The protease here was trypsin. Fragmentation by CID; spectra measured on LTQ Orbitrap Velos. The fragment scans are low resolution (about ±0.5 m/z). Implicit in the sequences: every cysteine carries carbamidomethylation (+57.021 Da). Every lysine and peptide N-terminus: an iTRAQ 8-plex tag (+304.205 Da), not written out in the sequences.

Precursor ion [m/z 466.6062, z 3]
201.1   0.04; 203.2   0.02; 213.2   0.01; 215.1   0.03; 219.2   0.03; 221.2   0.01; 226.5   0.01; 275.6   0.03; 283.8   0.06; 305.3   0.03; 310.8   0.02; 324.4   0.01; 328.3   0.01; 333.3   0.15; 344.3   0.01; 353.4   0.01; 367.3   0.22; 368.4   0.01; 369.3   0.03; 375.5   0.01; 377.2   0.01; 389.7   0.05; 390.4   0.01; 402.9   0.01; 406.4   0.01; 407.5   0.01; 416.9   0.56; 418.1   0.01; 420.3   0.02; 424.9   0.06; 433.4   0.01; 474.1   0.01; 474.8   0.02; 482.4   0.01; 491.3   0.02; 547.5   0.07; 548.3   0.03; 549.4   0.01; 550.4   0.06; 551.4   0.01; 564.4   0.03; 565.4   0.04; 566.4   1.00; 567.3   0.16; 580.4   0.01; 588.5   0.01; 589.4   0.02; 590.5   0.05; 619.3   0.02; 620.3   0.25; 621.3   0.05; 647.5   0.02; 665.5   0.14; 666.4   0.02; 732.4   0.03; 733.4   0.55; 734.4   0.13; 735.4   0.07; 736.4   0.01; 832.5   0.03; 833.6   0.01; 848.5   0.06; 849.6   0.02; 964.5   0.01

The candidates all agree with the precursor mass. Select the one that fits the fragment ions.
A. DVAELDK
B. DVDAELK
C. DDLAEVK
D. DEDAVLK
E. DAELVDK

E. Matched fragment ions of the b and y series: 6 for A, 3 for B, 6 for C, 9 for D and 11 for E.

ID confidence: 0.99
Identified fragments:
y(2)+: 566.4
y(2)++: 283.8
y(3)+: 665.5
y(3)++: 333.3
y(4)++: 389.7
b(1)+: 420.3
b(3)+: 620.3
b(4)+: 733.4
b(4)++: 367.3
b(5)+: 832.5
b(5)++: 416.9
y(2)+ isotope: 567.3
b(3)+ isotope: 621.3
y(3)+ isotope: 666.4
b(4)+ isotope: 734.4
b(5)+ isotope: 833.6